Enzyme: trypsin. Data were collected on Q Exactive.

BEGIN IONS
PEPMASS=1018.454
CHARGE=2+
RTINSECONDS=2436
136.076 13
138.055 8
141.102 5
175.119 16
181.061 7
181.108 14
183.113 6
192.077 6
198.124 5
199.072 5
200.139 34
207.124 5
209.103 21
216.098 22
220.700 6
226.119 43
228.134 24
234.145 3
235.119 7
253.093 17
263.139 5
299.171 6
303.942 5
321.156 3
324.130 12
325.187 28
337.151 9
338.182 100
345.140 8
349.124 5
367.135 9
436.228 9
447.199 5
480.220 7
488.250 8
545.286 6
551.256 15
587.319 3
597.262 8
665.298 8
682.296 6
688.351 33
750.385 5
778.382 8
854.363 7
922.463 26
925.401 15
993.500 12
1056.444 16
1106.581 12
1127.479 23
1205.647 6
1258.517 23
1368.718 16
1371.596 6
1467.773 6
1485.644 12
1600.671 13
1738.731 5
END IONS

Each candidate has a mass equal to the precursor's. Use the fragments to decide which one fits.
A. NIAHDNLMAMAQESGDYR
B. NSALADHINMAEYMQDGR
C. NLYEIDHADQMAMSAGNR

Answer A: NIAHDNLMAMAQESGDYR.

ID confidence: confident
Peak identities: 175.12 = y1, 338.18 = y2, 597.26 = y5, 854.36 = y7, 925.40 = y8, 1056.44 = y9, 1127.48 = y10, 1258.52 = y11, 1371.60 = y12, 1485.64 = y13, 1600.67 = y14, 228.13 = b2, 299.17 = b3, 436.23 = b4, 551.26 = b5, 665.30 = b6, 778.38 = b7, 321.16 = y2-NH3, 200.14 = a2, 750.39 = a7, 181.11 = int AH-CO, 209.10 = int AH, 253.09 = int HD, 324.13 = int AHD, 345.14 = int QES, 367.14 = int HDN, 480.22 = int HDNL, 136.08 = Y immonium